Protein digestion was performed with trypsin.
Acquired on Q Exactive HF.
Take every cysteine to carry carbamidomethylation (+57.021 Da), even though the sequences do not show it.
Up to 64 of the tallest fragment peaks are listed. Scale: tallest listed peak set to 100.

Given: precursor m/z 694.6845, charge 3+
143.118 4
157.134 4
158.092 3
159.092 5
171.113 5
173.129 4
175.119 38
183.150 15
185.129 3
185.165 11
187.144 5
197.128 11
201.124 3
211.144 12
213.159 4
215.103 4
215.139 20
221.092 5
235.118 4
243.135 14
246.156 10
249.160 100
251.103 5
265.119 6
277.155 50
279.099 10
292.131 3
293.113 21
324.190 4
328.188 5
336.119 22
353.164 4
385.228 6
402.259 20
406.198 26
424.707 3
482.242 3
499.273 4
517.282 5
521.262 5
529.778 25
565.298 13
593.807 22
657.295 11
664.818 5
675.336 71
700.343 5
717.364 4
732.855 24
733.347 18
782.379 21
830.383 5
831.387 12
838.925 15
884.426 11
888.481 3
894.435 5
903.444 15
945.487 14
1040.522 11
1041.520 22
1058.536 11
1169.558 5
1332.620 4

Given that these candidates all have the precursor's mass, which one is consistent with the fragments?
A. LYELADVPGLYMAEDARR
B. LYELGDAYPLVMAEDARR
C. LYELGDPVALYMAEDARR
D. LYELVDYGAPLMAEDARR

LYELVDYGAPLMAEDARR, labeled D. The counts of b and y ions that match are 10 for A, 10 for B, 10 for C and 16 for D.

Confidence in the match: 99%
Peak labels: [(175.119, "y1"), (402.259, "y3"), (517.282, "y4"), (717.364, "y6"), (424.707, "y7^2"), (1058.536, "y9"), (529.778, "y9^2"), (565.298, "y10^2"), (593.807, "y11^2"), (675.336, "y12^2"), (732.855, "y13^2"), (782.379, "y14^2"), (838.925, "y15^2"), (903.444, "y16^2"), (277.155, "b2"), (406.198, "b3"), (158.092, "y1-NH3"), (385.228, "y3-NH3"), (499.273, "y4-H2O"), (700.343, "y6-NH3"), (830.383, "y7-H2O"), (831.387, "y7-NH3"), (1040.522, "y9-H2O"), (1041.520, "y9-NH3"), (521.262, "y9-NH3^2"), (1169.558, "y11-NH3"), (1332.620, "y12-NH3"), (894.435, "y16-H2O^2"), (249.160, "a2"), (183.150, "internal PL-CO"), (185.165, "internal LV-CO"), (211.144, "internal PL"), (213.159, "internal LV"), (215.103, "internal VD"), (215.139, "internal EL-CO"), (221.092, "internal YG"), (243.135, "internal EL"), (251.103, "internal DY-CO"), (265.119, "internal YE-CO"), (279.099, "internal DY"), (292.131, "internal YGA"), (293.113, "internal YE"), (328.188, "internal LVD"), (336.119, "internal DYG"), (657.295, "internal PLMAED")]